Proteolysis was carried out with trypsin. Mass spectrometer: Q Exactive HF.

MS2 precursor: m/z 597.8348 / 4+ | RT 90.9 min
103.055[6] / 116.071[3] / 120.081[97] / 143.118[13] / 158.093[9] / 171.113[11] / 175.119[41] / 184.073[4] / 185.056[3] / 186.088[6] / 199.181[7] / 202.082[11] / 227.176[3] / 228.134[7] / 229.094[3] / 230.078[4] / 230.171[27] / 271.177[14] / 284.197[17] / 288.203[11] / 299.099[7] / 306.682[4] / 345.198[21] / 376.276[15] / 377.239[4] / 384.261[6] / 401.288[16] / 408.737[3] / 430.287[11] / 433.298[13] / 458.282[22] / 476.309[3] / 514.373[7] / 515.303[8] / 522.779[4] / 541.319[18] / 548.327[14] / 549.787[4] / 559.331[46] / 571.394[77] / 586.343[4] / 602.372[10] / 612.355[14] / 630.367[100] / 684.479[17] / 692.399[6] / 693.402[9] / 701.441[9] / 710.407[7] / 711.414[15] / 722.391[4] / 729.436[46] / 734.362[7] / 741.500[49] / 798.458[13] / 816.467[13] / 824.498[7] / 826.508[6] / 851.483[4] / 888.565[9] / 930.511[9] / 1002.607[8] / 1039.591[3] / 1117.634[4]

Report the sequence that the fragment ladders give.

Given a precursor m/z of 597.8348 and a charge of 4+, the neutral mass equals 2387.310 Da.

y series, read from the C-terminus, starting from water plus a proton (19.018):
y1 175.119: +156.101 = R
y2 288.203: +113.084 = L/I
y3 401.288: +113.085 = L/I
y4 514.373: +113.085 = L/I
y5 571.394: +57.021 = G
y6 684.479: +113.085 = L/I
y7 741.500: +57.021 = G
y8 888.565: +147.065 = F
y9 1002.607: +114.042 = N
y10 1117.634: +115.027 = D
Subtracting the last y ion from MH+: 1270.68 = a stretch of undetermined residues

b ladder from the N-terminus, baseline proton = 1.007:
b1 345.198: +344.191 = D with the terminal +229.16
b2 458.282: +113.084 = L/I
b3 559.331: +101.049 = T
b4 630.367: +71.036 = A
b5 729.436: +99.069 = V
b6 816.467: +87.031 = S
b7 930.511: +114.044 = N

Across the two ladders, b 930.511 to the complement of y 1117.634: 341.18 = a stretch of undetermined residues

That gives (tmt)-DLTAVSN{341.18}DNFGLGLLLR; these steps do not settle the rest. Each L may be isoleucine.

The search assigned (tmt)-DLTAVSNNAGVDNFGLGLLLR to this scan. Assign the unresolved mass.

341.18: NAGV, 341.170 by calculation
Peptide mass: 2387.301 Da (calculated).

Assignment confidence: 99%
Annotation: 120.081 is Imm-F | 143.118 is internal AV-CO | 158.093 is y1-NH3 | 171.113 is internal AV | 175.119 is y1 | 184.073 is internal SN-H2O | 186.088 is internal NA | 199.181 is internal LL-CO | 202.082 is internal SN | 227.176 is internal LL | 228.134 is internal AGV | 229.094 is internal NN | 230.078 is internal DN | 230.171 is cleaved tag | 271.177 is y2-NH3 | 284.197 is internal LGL | 288.203 is y2 | 345.198 is b1 | 384.261 is y3-NH3 | 401.288 is y3 | 430.287 is a2 | 458.282 is b2 | 514.373 is y4 | 541.319 is b3-H2O | 559.331 is b3 | 571.394 is y5 | 602.372 is a4 | 612.355 is b4-H2O | 630.367 is b4 | 684.479 is y6 | 701.441 is a5 | 729.436 is b5 | 741.500 is y7 | 798.458 is b6-H2O | 816.467 is b6 | 888.565 is y8 | 930.511 is b7 | 1002.607 is y9 | 1117.634 is y10